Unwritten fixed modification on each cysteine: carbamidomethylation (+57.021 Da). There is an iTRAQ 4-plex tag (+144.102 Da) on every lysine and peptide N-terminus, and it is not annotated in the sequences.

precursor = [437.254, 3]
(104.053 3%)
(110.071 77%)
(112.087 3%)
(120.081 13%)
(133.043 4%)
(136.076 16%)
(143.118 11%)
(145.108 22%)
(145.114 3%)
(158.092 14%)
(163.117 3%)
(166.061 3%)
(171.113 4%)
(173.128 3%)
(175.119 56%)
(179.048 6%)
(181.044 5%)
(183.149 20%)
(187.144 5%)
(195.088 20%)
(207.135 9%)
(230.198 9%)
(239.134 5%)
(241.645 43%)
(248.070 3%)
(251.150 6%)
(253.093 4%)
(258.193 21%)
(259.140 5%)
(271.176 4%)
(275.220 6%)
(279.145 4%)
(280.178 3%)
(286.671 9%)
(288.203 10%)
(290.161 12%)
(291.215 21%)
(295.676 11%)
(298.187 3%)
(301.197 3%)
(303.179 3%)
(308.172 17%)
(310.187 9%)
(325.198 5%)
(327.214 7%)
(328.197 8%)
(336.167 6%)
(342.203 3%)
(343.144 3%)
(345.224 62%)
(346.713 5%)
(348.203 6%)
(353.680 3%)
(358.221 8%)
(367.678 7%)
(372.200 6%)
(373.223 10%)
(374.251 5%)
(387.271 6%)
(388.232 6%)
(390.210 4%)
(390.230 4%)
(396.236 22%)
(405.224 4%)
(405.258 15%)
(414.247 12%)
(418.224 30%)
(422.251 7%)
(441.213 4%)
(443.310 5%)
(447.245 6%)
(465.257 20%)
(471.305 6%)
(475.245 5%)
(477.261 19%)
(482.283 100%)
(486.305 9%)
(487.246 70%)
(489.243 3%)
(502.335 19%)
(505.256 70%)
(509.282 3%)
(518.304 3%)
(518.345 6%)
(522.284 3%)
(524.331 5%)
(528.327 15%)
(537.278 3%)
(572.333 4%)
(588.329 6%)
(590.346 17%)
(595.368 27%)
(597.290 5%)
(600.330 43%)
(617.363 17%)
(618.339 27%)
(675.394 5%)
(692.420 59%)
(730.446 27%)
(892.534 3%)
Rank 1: LCSIPIHGIR (high)
Mods: only the fixed ones
Chemical formula: C55[13C]3H100N17[15N]O14S
Share of listed intensity explained: 66%
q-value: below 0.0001
Source protein: Inositol monophosphatase 1 (Impa1, O55023)
Location: 182-191
Fragment matches:
- 482.283: y4
- 110.071: imm H
- 487.246: b3-H2O
- 505.256: b3
- 345.224: y3
- 692.420: y6
- 175.119: y1
- 600.330: b4-H2O
- 241.645: y4++
- 418.224: b2
- 595.368: y5
- 618.339: b4
- 145.108: cleaved tag
- 258.193: b1
- 465.257: y4-NH3
- 195.088: int. HG
- 477.261: a3
- 308.172: int. IHG
- 590.346: a4
- 158.092: y1-NH3
- 143.118: int. GI-CO
- 288.203: y2
- 230.198: a1
- 328.197: y3-NH3
- 327.214: y3-H2O
- 251.150: int. IH
- 348.203: int. PIH
- 675.394: y6-NH3
- 346.713: y6++
- 405.224: int. PIHG
- 390.230: a2
- 171.113: int. GI
- 133.043: imm C(cam)
- 271.176: y2-NH3
- 298.187: y5++
- 892.534: y8
- 112.087: imm R-NH3
- 248.070: int. CS
- 518.304: int. PIHGI

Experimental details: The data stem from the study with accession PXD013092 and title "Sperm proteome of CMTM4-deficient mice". This sample is of Mus musculus origin. The enzyme used for digestion was trypsin. These spectra were measured on Q Exactive.